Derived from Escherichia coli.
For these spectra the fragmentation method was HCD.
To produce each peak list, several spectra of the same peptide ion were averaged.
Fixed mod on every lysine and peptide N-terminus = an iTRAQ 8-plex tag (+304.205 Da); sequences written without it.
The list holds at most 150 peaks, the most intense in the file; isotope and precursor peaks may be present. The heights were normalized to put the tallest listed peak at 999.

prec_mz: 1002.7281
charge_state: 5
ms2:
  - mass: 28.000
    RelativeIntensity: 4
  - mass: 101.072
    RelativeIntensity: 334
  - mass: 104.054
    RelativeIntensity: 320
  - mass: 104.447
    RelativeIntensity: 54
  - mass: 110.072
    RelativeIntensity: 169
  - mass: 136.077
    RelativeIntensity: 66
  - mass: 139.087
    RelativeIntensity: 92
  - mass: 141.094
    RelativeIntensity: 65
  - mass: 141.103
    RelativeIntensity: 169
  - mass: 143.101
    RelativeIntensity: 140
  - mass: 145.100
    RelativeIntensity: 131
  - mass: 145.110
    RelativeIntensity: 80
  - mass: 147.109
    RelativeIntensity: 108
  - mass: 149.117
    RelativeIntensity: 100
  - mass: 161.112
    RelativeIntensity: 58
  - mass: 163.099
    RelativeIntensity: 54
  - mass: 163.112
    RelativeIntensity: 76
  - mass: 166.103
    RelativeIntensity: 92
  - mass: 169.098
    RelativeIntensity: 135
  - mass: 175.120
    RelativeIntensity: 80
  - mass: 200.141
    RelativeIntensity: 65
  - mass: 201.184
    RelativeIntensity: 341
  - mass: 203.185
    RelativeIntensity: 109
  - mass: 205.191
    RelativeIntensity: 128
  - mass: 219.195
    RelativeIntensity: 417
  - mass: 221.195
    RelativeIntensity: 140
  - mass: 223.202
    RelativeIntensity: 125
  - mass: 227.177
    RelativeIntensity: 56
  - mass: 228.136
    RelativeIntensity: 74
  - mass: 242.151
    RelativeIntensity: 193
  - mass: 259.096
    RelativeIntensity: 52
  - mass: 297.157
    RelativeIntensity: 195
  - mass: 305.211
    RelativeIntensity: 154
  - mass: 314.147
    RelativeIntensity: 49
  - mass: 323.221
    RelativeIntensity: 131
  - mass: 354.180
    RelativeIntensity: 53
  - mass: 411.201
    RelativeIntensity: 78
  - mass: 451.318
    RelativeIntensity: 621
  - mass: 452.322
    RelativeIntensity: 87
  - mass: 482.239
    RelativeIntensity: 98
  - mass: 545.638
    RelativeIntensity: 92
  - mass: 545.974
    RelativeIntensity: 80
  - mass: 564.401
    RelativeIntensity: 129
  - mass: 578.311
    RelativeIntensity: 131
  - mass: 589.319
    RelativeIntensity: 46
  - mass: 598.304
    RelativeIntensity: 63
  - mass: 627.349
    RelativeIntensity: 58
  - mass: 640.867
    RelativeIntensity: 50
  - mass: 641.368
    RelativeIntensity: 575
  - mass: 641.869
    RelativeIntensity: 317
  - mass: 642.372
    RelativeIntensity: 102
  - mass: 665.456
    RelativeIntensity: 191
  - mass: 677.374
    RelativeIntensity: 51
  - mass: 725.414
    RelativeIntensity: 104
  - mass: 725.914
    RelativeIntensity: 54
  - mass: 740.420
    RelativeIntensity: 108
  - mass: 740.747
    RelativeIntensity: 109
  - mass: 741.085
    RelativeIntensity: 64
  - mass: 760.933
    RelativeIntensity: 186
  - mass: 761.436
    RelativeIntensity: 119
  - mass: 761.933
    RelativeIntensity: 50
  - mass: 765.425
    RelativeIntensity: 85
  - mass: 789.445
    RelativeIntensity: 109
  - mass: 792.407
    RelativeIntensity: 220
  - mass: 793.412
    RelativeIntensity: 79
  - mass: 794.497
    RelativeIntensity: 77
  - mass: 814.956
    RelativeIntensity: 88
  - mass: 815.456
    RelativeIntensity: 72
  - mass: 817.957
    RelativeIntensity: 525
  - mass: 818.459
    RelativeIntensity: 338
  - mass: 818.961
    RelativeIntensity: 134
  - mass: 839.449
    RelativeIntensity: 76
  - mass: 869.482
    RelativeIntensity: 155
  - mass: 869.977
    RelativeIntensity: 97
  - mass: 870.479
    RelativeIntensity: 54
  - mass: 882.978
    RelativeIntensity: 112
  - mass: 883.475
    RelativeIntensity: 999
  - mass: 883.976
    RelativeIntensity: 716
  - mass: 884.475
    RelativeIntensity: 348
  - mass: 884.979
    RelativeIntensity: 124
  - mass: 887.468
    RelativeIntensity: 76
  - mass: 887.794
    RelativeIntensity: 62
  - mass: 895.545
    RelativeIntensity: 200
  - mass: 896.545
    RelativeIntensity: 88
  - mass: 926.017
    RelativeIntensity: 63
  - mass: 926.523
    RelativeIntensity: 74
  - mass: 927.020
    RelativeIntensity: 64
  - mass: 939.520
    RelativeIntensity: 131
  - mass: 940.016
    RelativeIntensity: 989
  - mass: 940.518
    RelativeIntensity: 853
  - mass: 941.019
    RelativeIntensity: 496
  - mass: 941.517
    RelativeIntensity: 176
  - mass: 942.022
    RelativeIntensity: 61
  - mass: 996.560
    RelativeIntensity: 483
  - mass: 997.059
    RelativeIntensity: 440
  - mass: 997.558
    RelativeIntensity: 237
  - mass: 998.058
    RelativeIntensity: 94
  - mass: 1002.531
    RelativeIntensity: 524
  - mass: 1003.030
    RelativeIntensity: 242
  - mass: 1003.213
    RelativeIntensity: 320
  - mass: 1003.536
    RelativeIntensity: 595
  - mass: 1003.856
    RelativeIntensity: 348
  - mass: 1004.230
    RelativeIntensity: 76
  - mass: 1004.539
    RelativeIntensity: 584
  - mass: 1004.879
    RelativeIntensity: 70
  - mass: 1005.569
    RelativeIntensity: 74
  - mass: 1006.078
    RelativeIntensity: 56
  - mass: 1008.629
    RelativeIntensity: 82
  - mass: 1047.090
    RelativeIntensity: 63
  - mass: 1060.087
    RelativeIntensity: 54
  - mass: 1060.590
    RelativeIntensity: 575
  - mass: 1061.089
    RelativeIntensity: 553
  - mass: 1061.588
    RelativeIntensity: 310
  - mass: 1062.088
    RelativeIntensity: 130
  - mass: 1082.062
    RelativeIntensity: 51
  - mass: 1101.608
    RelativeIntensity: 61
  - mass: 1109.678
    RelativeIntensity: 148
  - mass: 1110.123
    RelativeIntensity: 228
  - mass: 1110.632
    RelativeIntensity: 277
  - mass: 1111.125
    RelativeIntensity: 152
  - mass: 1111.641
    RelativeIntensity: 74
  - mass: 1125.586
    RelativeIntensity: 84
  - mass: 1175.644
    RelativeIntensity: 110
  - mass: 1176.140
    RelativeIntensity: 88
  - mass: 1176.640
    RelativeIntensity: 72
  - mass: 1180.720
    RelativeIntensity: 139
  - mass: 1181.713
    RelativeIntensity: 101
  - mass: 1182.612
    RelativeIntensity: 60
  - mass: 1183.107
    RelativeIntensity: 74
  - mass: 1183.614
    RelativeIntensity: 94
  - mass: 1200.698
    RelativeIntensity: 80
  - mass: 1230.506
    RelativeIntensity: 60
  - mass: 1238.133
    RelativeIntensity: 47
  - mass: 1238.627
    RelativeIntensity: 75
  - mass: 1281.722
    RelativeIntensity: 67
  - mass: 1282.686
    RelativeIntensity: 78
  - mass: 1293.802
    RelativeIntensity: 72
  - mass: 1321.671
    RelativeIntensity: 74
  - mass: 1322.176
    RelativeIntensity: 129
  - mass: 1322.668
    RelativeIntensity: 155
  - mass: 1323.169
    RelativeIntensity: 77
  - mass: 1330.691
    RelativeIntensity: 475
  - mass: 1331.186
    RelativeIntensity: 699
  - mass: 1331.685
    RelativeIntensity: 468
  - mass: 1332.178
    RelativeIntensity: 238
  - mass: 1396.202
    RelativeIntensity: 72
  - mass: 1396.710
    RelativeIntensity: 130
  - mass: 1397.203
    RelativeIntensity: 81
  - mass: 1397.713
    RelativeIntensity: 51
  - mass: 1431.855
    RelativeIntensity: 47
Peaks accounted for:
b13^2	883.48
b14^2	940.02
b14^2 isotope	940.52
b13^2 isotope	883.98
y21^2 isotope	1331.19
y1	451.32
b7^2	641.37
b16^2	1060.59
b16^2 isotope	1061.09
b12^2	817.96
b14^2 2nd isotope	941.02
b15^2	996.56
y21^2	1330.69
y21^2 2nd isotope	1331.69
b15^2 isotope	997.06
b13^2 2nd isotope	884.48
b12^2 isotope	818.46
imm. Q	101.07
imm. M	104.05
b7^2 isotope	641.87
b16^2 2nd isotope	1061.59
b17^2 isotope	1110.63
y21^2 3rd isotope	1332.18
b15^2 2nd isotope	997.56
b17^2	1110.12
b5	792.41
y5	895.55
internal PAQ	297.16
internal LQ	242.15
y3	665.46
b10^2	760.93
b14^2 3rd isotope	941.52
imm. H	110.07
internal PA-28	141.10
y21-18^2 2nd isotope	1322.67
cleaved tag	305.21
b17^2 2nd isotope	1111.13
y7	1109.68
y8	1180.72
internal PA	169.10
b12^2 2nd isotope	818.96
b3	578.31
b16^2 3rd isotope	1062.09
y22^2 isotope	1396.71
y21-18^2 isotope	1322.18
y2	564.40
b13^2 3rd isotope	884.98
b10^2 isotope	761.44
b18^2	1175.64
b11^2	789.45
b9^2	725.41
b7^2 2nd isotope	642.37
y8 isotope	1181.71
internal PAQNA	482.24
b15^2 3rd isotope	998.06
y18^2 2nd isotope	1183.61
y5 isotope	896.55
b18^2 isotope	1176.14
y1 isotope	452.32
y17^2	1125.59
y6	1008.63
y22^2 2nd isotope	1397.20
b5 isotope	793.41
internal PAQN	411.20
y21-18^2 3rd isotope	1323.17
y4	794.50
y21^3	887.47
y19-17^2 isotope	1238.63
b17^2 3rd isotope	1111.64
y18^2 isotope	1183.11
y21-18^2	1321.67
internal QV	228.14
b18^2 2nd isotope	1176.64
y22^2	1396.20
y9	1293.80
b7	1281.72
internal QV-28	200.14
y21^3 isotope	887.79
b17-17^2	1101.61
y18^2	1182.61
internal LL	227.18
b9^2 isotope	725.91
internal PAAGG	354.18
b4	677.37
y22^2 3rd isotope	1397.71
b10^2 2nd isotope	761.93
internal AQN	314.15
y19-17^2	1238.13
Peptide candidates:
1. TGDVDGKPAAGGMLLQVMPAQNAQQDDFDHLATLTETIK: firm, 99%
Mods: only the fixed ones
Chemical formula: C196[13C]21H354N57[15N]3O70S2
Monoisotopic mass: 5008.6042 Da
Share of listed intensity explained: 71%
Cleavages seen: 25 of 38
Source protein: 33 kDa chaperonin (hslO, P0A6Y5)
Protein positions: 158-196
Residues whose order the peaks leave open: T1-D3, G6-K7, P8-A9, P19-Q21, A23-H30